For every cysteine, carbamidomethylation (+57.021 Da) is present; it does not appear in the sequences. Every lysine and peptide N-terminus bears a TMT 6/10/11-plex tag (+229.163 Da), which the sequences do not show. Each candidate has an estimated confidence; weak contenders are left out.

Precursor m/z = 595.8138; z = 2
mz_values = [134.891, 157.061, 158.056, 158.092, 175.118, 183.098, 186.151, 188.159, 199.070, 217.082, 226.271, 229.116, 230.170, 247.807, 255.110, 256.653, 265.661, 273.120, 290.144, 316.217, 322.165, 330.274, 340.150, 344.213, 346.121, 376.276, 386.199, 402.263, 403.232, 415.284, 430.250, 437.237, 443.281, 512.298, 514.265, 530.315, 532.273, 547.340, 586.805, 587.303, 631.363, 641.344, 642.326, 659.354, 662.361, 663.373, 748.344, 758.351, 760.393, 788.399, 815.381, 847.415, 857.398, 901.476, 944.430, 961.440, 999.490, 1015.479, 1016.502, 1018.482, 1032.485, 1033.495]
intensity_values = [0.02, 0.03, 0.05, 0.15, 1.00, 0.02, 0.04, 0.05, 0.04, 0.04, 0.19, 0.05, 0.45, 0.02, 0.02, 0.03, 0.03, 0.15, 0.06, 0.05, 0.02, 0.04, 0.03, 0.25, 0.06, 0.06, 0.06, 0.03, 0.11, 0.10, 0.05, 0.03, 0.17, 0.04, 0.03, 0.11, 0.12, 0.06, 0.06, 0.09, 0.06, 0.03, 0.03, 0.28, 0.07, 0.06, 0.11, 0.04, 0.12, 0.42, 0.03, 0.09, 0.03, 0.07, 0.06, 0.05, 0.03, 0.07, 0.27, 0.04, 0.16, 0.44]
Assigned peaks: 175.118: y1 | 230.170: tag ion | 788.399: b5 | 659.354: b4 | 1016.502: b7 | 344.213: b1 | 443.281: b2 | 158.092: y1-17 | 273.120: y2-17 | 532.273: y4 | 530.315: b3 | 748.344: y6 | 403.232: y3 | 415.284: a2 | 847.415: y7 | 587.303: parent-17^2 | 901.476: b6 | 346.121: int. SEE | 631.363: a4 | 290.144: y2 | 586.805: parent-18^2 | 386.199: y3-17 | 229.116: int. LD | 316.217: a1 | 512.298: b3-18 | 217.082: int. SE | 199.070: int. SE-18 | 999.490: b7-17 | 514.265: y4-18 | 642.326: b4-17 | 641.344: b4-18
First choice: NVSEELDR [0.99]
Modifications: only the fixed ones
Molecular formula: C46[13C]4H84N13[15N]O19
Precursor mass error: -0.9 ppm
Bonds covered: 7 of 7
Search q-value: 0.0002
Species: Homo sapiens
Measured neutral mass: 1189.613 Da
Residues the ladder does not order: none

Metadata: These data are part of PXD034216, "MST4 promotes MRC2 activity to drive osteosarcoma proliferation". Sample organism: Homo sapiens. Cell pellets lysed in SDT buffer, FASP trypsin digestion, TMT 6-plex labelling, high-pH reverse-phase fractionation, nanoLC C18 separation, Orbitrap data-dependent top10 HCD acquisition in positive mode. Conditions of this sample: strain: SaOS-2; material: osteosarcoma cells; tmt mix: MST4 overexpression and empty vector control, three replicates each. Enzyme: trypsin. Instrument used: Orbitrap Fusion. Fragmentation used: HCD.